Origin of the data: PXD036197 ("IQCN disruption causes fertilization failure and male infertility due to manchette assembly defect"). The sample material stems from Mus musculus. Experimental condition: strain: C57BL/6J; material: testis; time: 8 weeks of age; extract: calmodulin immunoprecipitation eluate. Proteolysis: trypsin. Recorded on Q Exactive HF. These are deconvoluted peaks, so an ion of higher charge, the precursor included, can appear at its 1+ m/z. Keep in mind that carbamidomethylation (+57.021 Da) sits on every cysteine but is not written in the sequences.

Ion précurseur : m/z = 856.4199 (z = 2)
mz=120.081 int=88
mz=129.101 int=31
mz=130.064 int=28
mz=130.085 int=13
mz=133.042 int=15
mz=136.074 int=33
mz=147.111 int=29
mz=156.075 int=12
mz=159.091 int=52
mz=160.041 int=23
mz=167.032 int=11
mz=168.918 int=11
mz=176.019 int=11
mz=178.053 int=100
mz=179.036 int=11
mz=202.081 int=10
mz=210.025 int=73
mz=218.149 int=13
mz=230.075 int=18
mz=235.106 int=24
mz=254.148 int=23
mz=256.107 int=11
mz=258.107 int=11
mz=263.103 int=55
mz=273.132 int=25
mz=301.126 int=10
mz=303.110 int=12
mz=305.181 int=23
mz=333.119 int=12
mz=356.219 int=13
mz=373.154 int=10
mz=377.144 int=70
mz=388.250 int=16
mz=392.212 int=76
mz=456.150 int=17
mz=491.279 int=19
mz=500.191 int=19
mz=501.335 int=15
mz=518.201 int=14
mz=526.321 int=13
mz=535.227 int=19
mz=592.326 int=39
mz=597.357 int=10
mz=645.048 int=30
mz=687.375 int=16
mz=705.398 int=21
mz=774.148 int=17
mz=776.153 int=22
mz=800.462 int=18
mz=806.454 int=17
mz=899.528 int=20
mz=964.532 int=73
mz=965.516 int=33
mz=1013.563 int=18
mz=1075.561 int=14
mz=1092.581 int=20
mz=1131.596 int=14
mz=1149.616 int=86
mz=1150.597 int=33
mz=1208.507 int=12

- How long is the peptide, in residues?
  Peptide length = 16 residues.

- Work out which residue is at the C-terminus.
  The residue is lysine (K).

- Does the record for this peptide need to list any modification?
  The answer is no.

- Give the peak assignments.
  147.111 y1, 218.149 y2, 305.181 y3, 392.212 y4, 491.279 y5, 592.326 y6, 806.454 y8, 964.532 y10, 1092.581 y11, 1149.616 y12, 263.103 b2, 377.144 b3, 129.101 y1-H2O, 130.085 y1-NH3, 1075.561 y11-NH3, 1131.596 y12-H2O, 235.106 a2, 202.081 internal-DN-CO, 230.075 internal-DN, 273.132 internal-NW-CO, 301.126 internal-NW, 120.081 imm F, 159.091 imm W

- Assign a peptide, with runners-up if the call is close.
  FDNWGQGTTITVSSAK
Posterior probability: 0.99

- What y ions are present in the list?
  y1, y2, y3, y4, y5, y6, y8, y10, y11 and y12.